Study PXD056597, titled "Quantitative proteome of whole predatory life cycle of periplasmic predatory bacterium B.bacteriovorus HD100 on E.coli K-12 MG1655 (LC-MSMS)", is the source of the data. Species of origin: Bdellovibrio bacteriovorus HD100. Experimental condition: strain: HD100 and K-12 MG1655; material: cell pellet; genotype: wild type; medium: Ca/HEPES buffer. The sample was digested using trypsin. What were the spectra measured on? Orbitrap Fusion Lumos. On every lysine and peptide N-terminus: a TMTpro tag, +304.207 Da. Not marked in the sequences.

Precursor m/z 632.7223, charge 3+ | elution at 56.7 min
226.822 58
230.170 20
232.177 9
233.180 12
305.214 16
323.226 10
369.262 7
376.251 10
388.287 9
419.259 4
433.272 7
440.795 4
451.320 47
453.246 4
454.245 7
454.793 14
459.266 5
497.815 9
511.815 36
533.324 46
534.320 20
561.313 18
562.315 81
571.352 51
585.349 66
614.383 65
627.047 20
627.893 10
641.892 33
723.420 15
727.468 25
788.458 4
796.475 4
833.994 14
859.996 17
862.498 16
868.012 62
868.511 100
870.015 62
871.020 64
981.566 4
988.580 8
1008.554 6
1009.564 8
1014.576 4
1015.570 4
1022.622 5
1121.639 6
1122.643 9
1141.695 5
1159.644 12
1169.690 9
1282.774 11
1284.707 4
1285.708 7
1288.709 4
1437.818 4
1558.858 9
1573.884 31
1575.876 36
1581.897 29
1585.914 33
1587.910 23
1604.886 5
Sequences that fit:
1. KGNNFIYK (99%)
Explained intensity: 29% | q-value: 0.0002 | Organism: Bdellovibrio bacteriovorus | Residues whose order the peaks leave open: G2-N3
Assigned peaks: 451.320 = y1; 614.383 = y2; 727.468 = y3; 988.580 = y5; 1159.644 = y7; 369.262 = b1^2; 454.793 = b3^2; 1022.622 = b4; 511.815 = b4^2; 1169.690 = b5; 585.349 = b5^2; 1282.774 = b6; 641.892 = b6^2; 723.420 = b7^2; 1141.695 = a5; 627.047 = precursor-NH3^3; 305.214 = tag ion